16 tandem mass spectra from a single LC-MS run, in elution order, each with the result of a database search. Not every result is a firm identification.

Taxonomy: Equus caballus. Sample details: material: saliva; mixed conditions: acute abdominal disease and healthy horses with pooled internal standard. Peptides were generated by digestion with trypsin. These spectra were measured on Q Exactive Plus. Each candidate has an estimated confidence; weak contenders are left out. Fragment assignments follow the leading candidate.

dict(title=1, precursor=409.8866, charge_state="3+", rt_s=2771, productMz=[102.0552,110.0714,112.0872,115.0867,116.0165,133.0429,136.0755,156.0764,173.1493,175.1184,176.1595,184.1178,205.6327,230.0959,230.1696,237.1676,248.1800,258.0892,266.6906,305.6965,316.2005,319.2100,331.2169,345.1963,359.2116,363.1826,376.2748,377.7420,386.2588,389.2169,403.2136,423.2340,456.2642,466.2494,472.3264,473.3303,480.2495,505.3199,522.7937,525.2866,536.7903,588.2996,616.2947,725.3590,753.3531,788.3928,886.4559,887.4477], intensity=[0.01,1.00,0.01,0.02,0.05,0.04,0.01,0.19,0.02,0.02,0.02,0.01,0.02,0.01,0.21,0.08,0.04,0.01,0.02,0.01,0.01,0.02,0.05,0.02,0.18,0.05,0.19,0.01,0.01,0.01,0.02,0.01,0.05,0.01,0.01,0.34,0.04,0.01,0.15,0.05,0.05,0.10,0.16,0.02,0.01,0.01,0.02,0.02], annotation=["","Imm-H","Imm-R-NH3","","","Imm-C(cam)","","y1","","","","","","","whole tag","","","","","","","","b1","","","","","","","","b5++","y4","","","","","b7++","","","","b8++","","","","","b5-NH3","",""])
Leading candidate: (tmt)-TC(cam)GTRPGLH (confidence 0.45)
Observed mass: 1226.638 Da

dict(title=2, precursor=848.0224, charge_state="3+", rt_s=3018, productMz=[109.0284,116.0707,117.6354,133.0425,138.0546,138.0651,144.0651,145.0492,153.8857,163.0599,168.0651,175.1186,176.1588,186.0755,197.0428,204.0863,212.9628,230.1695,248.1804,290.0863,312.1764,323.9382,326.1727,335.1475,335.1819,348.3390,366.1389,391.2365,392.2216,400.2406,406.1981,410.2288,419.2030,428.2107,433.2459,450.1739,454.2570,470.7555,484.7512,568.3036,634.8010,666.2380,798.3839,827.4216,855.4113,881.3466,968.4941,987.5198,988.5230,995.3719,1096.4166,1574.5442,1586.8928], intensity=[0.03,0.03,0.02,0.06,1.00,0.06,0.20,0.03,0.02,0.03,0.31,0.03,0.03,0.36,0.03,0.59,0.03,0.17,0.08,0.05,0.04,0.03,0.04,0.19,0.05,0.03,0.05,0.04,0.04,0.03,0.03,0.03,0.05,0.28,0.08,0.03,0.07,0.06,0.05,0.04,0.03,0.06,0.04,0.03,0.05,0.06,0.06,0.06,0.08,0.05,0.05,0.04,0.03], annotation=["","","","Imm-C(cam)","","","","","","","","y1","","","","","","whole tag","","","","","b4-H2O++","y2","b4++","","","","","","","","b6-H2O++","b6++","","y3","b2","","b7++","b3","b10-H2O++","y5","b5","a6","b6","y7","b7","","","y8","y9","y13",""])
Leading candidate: (tmt)-SHNTEGLC(cam)GTC(cam)TNSQTDDC(cam)R (confidence 0.99)
Calculated monoisotopic mass: 2541.0481 Da
Share of listed intensity explained: 30%
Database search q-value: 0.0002
Observed mass: 2541.045 Da

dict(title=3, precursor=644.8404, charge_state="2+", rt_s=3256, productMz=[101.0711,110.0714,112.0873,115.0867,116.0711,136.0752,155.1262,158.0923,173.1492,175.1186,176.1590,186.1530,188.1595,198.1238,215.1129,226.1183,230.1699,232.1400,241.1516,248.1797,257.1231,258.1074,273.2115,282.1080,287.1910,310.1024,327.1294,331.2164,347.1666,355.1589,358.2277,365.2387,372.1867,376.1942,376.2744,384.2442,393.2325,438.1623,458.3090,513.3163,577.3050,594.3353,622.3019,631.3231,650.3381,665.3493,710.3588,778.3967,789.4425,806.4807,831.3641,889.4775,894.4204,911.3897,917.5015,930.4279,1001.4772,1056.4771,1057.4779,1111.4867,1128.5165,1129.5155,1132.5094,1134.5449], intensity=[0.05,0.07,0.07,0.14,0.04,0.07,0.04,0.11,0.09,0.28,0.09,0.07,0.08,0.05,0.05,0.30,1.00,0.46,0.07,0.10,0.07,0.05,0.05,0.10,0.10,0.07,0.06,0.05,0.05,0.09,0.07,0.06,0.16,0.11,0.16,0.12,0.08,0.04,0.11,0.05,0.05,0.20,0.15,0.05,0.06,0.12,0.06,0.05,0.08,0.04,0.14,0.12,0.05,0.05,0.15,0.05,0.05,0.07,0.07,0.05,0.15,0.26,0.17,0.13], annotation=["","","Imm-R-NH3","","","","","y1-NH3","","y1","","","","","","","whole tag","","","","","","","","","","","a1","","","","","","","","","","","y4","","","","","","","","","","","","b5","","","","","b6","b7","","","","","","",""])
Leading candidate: (tmt)-EENNDVALR (confidence 0.55)
Observed mass: 1287.666 Da

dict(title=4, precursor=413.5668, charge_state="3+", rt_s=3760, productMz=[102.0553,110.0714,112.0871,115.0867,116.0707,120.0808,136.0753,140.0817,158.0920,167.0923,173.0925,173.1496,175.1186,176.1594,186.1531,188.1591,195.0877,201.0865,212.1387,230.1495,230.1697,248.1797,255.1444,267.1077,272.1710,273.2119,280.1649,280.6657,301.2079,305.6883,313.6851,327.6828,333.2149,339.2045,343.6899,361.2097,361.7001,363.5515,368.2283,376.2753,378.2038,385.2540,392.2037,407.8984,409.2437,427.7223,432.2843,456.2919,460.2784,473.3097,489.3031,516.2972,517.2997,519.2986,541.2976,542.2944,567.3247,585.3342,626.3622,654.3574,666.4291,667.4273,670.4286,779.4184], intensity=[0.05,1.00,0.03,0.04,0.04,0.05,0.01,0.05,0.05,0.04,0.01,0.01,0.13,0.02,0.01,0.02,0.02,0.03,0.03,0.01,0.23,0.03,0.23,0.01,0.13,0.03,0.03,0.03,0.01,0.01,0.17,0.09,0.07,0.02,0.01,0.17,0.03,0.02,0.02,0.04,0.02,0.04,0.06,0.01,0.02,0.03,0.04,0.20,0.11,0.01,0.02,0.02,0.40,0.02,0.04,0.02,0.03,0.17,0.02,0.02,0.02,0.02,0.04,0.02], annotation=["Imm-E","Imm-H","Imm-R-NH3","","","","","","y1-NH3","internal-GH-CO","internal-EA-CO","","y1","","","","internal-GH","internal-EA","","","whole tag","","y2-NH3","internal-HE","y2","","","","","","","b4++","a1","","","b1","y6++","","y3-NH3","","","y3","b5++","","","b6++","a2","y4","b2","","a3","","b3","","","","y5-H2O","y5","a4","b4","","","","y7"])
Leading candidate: (tmt)-MVGHEALPR (confidence 0.99)
Calculated monoisotopic mass: 1237.6804 Da
Share of listed intensity explained: 78%
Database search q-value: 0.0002
Observed mass: 1237.679 Da

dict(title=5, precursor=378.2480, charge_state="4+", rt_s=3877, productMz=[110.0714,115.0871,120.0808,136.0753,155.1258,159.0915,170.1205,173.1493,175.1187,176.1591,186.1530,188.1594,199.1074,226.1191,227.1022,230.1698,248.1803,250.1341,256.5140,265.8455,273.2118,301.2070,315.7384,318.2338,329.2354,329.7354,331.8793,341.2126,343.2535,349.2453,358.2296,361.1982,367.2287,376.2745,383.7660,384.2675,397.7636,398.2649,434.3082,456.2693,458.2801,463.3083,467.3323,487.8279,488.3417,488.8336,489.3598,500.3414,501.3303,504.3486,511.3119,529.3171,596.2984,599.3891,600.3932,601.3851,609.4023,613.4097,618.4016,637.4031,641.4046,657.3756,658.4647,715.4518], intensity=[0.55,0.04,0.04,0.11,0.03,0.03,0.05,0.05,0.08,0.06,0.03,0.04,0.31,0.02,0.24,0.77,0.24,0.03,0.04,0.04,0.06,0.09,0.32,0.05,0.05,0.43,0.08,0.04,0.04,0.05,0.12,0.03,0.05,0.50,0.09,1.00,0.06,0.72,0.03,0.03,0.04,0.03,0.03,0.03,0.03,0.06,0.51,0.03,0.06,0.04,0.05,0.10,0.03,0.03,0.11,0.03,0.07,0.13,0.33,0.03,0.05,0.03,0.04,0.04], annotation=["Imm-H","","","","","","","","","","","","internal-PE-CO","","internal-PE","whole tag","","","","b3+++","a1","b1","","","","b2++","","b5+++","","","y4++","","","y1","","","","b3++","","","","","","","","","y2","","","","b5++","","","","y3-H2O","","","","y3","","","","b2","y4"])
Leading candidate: (tmt)-AK(tmt)HPELK(tmt) (confidence 0.99)
Calculated monoisotopic mass: 1508.9647 Da
Share of listed intensity explained: 58%
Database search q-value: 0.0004
Observed mass: 1508.963 Da

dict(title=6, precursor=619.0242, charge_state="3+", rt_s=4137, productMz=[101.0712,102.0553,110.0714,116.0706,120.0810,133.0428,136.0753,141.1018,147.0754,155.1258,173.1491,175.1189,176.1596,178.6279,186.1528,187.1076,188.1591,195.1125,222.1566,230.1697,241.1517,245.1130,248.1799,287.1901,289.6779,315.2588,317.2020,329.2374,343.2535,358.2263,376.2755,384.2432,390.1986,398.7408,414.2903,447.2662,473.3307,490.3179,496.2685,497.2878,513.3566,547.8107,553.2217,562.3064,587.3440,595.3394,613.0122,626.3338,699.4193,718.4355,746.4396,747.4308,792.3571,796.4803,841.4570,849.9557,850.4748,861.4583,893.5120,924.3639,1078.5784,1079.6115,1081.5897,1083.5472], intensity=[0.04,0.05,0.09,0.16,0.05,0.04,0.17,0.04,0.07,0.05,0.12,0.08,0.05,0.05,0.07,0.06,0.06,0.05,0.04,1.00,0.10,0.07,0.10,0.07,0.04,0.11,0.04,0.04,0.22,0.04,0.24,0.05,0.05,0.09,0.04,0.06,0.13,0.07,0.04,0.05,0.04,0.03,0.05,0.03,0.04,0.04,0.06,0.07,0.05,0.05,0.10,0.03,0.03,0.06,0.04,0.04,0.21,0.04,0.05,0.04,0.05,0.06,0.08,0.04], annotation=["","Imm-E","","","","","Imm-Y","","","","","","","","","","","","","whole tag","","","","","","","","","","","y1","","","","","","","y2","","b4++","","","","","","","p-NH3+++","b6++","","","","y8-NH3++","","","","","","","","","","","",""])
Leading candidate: (tmt)-NK(tmt)YEEEINK(tmt) with an M+1 precursor (confidence 0.55)
Observed mass: 1854.051 Da (M+1 peak)

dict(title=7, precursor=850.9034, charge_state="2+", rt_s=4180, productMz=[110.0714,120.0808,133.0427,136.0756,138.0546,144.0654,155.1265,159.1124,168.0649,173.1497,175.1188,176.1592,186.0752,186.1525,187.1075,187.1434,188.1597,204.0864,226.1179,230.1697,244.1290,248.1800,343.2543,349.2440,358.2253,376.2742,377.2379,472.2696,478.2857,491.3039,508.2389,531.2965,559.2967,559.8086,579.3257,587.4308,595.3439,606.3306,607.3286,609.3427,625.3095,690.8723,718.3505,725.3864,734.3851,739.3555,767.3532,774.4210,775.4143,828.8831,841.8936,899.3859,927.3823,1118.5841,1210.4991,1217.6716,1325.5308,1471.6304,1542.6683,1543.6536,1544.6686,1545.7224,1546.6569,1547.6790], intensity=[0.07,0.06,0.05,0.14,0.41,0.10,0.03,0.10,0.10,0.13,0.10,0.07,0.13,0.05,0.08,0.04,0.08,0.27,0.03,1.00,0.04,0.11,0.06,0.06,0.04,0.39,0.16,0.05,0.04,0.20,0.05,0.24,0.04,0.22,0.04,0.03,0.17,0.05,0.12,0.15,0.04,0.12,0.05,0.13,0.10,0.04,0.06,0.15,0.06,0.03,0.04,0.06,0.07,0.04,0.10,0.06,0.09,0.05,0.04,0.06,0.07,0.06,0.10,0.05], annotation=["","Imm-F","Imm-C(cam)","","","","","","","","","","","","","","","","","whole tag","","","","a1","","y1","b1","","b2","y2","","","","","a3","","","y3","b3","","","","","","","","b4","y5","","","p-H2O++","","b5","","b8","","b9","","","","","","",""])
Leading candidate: (tmt)-FTEC(cam)C(cam)PADDK(tmt) (confidence 0.99)
Calculated monoisotopic mass: 1699.7951 Da
Share of listed intensity explained: 39%
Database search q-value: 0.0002
Observed mass: 1699.792 Da

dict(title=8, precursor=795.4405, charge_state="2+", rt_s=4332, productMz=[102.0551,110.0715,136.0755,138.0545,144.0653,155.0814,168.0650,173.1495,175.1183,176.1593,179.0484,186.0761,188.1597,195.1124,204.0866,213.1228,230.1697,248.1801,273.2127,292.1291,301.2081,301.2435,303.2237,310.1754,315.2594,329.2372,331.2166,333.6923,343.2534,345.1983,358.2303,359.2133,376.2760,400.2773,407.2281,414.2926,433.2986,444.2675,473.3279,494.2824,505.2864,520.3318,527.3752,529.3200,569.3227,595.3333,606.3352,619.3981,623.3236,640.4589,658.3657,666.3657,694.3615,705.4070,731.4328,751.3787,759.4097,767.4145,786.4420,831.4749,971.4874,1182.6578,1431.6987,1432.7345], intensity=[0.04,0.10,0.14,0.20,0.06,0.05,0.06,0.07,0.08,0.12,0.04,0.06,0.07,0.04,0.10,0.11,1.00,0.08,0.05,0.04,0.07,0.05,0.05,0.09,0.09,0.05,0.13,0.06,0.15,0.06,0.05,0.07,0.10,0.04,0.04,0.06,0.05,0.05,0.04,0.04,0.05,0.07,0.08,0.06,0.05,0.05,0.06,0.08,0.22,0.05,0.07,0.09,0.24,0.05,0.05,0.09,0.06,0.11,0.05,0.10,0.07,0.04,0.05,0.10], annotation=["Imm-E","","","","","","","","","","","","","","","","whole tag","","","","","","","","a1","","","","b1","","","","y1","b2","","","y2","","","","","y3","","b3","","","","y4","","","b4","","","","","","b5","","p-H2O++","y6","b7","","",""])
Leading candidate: (tmt)-LGEETPDVSGK(tmt) (confidence 0.99)
Calculated monoisotopic mass: 1588.8714 Da
Share of listed intensity explained: 35%
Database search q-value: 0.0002
Observed mass: 1588.866 Da

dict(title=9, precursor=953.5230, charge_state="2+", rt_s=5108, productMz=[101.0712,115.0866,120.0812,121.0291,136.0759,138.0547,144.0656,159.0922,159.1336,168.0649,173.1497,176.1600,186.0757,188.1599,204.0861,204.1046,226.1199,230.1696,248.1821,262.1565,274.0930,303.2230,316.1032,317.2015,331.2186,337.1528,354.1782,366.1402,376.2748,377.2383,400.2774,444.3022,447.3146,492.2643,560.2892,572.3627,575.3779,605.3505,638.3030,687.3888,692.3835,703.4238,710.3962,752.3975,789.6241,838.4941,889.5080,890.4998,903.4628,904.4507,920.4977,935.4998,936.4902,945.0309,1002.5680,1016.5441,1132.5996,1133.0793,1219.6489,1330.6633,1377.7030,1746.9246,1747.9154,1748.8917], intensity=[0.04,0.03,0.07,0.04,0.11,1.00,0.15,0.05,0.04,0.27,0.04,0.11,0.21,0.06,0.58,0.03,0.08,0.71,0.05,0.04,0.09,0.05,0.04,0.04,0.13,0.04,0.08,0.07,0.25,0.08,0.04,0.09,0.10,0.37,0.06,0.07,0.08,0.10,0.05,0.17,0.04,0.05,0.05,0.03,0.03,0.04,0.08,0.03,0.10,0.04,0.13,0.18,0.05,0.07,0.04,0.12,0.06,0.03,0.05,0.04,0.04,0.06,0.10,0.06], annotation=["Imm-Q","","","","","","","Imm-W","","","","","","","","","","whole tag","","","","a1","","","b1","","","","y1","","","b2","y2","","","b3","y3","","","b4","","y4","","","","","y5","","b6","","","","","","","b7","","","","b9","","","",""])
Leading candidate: (tmt)-TIQDSEIWQQAK(tmt) with an M+1 precursor (confidence 0.80); alternatively (tmt)-TIQDSEIWQ(deam)QAK(tmt) (confidence 0.05)
Observed mass: 1905.031 Da (M+1 peak)

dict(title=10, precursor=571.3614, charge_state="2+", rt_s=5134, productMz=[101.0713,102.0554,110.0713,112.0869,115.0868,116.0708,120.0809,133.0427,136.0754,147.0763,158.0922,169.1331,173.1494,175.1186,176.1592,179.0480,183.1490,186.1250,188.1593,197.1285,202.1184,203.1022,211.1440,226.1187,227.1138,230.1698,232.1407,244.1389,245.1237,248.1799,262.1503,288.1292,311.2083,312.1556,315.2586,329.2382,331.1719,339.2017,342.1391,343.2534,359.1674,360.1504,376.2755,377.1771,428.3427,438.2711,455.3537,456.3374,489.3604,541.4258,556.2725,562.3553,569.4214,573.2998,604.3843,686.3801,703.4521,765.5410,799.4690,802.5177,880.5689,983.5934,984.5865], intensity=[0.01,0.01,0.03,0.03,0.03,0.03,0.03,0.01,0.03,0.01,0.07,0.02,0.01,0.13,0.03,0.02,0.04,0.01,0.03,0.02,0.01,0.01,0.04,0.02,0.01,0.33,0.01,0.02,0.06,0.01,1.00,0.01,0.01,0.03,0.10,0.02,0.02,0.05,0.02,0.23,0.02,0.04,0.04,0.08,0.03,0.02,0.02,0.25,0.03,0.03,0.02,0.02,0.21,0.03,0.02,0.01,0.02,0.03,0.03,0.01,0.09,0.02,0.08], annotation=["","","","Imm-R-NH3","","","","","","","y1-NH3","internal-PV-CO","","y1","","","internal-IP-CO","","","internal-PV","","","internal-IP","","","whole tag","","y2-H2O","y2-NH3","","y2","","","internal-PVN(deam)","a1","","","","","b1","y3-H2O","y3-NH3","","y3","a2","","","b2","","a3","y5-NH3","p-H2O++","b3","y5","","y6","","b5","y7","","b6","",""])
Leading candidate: (tmt)-IIIPVN(deam)SR (confidence 0.99)
Calculated monoisotopic mass: 1140.7069 Da
Share of listed intensity explained: 80%
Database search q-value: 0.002
Observed mass: 1140.708 Da

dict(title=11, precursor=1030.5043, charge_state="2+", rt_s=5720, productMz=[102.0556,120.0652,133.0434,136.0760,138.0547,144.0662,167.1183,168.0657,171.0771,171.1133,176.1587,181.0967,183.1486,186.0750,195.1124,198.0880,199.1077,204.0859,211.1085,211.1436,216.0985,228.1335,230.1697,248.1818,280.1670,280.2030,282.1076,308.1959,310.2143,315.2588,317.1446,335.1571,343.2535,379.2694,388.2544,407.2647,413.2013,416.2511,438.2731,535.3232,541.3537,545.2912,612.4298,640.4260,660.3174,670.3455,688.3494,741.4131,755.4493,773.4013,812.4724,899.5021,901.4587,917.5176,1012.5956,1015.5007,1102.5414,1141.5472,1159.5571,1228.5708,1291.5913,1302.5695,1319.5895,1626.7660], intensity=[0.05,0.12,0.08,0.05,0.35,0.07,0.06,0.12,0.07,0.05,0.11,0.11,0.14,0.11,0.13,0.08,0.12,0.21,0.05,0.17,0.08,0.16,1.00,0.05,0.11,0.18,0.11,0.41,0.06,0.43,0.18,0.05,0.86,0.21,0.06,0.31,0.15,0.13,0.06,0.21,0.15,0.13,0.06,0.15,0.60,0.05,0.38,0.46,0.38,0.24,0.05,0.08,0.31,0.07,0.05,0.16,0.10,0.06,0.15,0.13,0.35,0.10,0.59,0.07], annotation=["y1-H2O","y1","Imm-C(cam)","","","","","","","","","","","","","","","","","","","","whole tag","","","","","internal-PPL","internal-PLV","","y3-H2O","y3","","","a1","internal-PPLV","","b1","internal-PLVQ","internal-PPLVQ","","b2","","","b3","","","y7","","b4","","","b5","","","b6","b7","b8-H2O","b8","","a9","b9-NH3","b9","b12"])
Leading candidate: (tmt)-WEDIQNSGC(cam)PPLVQST (confidence 0.99)
Calculated monoisotopic mass: 2058.9883 Da
Share of listed intensity explained: 51%
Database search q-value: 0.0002
Observed mass: 2058.994 Da

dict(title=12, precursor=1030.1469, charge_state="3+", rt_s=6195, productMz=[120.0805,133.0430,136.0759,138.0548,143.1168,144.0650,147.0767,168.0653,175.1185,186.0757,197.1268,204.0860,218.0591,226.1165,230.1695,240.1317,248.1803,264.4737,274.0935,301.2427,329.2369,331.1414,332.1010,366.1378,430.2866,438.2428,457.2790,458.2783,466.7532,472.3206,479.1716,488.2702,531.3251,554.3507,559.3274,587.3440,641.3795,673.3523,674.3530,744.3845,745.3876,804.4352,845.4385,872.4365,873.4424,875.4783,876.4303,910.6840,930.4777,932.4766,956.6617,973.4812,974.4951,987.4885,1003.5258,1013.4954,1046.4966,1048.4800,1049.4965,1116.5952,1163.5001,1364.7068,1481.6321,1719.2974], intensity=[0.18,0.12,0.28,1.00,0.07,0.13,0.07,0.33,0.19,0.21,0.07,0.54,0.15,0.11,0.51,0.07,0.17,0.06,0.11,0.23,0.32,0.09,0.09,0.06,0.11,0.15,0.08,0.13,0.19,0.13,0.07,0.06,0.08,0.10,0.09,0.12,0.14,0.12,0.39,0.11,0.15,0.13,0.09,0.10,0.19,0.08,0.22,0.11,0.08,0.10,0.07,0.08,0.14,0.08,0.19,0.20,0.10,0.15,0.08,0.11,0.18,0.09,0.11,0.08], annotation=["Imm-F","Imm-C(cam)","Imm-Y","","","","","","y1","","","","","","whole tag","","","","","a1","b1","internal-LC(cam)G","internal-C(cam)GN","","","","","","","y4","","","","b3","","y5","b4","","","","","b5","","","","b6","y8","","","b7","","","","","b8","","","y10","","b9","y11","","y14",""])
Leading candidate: (tmt)-VPQSYAGALC(cam)GLC(cam)GNFN(deam)GDSSDDLALR with an M+1 precursor (confidence 0.75)
Observed mass: 3087.419 Da (M+1 peak)

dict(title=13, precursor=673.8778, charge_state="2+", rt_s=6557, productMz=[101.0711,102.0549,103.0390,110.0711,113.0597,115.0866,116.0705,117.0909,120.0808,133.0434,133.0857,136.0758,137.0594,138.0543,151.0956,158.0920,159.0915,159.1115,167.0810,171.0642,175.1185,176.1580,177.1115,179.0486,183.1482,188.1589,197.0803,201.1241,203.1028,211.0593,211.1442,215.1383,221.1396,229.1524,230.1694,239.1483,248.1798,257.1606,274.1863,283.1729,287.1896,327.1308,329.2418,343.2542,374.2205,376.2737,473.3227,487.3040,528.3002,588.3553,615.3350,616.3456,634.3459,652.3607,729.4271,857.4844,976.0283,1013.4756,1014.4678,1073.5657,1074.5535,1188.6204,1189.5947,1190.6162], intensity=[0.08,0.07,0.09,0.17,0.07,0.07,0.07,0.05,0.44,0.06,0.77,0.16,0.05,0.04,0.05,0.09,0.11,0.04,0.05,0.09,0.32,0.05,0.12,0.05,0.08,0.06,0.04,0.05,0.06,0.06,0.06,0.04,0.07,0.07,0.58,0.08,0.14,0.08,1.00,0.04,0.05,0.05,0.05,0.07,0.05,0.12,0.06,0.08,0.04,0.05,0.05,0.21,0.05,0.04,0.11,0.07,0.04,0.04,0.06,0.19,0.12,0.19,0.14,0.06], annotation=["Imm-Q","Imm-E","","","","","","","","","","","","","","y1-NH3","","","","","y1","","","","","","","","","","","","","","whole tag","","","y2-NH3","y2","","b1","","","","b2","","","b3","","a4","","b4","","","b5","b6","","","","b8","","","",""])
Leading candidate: (tmt)-GSLELQTDVR (confidence 0.99)
Calculated monoisotopic mass: 1345.7404 Da
Share of listed intensity explained: 40%
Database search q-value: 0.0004
Observed mass: 1345.741 Da

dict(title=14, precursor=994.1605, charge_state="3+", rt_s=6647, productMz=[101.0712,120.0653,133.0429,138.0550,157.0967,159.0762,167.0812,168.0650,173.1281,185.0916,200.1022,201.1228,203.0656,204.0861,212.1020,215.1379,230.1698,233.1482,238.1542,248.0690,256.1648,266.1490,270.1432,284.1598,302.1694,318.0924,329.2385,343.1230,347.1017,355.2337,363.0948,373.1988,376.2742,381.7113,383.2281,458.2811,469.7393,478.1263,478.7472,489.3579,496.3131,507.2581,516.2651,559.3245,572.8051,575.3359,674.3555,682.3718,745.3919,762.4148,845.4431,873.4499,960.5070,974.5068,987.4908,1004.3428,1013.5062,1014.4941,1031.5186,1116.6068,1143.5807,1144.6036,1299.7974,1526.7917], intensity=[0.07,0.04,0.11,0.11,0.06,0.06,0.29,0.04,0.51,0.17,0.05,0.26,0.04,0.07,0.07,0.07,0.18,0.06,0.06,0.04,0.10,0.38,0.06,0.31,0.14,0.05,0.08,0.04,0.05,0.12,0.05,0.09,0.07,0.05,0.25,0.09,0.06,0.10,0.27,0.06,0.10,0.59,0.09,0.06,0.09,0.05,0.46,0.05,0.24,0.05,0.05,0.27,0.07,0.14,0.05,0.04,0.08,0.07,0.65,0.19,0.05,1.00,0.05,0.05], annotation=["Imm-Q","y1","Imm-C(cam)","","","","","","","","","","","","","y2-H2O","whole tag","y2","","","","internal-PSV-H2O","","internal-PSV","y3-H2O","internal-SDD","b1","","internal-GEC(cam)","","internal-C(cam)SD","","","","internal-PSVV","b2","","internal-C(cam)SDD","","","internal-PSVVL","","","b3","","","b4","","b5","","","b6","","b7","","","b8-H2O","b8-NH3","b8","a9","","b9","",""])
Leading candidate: (tmt)-VETDAQTGLPSVVLGEC(cam)SDDSASISLT (confidence 0.90)
Calculated monoisotopic mass: 2979.4433 Da
Share of listed intensity explained: 57%
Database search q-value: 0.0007
Observed mass: 2979.460 Da

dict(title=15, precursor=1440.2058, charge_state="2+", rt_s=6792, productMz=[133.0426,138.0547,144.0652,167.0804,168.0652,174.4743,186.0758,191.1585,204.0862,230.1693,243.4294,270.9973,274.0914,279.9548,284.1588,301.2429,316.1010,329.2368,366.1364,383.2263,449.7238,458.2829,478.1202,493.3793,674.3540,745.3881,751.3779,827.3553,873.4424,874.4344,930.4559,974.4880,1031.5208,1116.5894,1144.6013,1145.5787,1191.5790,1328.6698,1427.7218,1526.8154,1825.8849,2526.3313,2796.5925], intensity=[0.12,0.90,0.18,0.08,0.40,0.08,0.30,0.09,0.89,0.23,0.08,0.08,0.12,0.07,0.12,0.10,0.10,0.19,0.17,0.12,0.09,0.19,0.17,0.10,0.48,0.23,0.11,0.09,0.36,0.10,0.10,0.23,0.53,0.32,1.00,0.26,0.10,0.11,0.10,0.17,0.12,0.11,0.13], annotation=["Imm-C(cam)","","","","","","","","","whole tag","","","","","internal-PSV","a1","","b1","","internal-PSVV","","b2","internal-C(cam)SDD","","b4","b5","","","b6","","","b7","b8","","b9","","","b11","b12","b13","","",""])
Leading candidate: (tmt)-VETDAQTGLPSVVLGEC(cam)SDDSASISL (confidence 0.90)
Calculated monoisotopic mass: 2878.3957 Da
Share of listed intensity explained: 46%
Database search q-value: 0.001
Observed mass: 2878.397 Da

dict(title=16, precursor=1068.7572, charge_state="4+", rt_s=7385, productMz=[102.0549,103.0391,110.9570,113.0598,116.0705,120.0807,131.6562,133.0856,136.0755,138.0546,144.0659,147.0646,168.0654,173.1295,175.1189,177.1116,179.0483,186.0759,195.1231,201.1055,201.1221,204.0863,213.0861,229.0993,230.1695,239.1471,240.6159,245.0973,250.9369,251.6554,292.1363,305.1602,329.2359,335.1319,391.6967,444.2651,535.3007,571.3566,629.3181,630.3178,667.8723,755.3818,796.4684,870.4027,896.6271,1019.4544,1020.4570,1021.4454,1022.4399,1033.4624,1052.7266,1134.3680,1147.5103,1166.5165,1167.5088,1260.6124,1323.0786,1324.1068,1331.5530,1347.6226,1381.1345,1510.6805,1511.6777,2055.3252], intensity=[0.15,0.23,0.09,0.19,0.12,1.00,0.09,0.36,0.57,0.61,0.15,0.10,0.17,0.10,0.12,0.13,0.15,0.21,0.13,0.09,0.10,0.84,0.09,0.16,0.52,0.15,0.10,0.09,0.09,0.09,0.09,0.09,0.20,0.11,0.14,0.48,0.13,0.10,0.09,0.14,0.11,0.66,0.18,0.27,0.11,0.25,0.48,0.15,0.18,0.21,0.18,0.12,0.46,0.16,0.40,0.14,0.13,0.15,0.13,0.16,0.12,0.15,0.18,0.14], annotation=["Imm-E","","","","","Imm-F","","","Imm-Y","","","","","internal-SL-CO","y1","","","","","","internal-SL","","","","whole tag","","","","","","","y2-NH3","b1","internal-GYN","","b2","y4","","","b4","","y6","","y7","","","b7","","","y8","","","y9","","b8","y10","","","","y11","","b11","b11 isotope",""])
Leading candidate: (tmt)-VN(deam)GEC(cam)TEFPM(ox)VFDK(tmt)TEEDGVYSLNYDGYNVFR with an M+2 precursor (confidence 0.90)
Calculated monoisotopic mass: 4268.9600 Da
Share of listed intensity explained: 49%
Observed mass: 4271.000 Da (M+2 peak)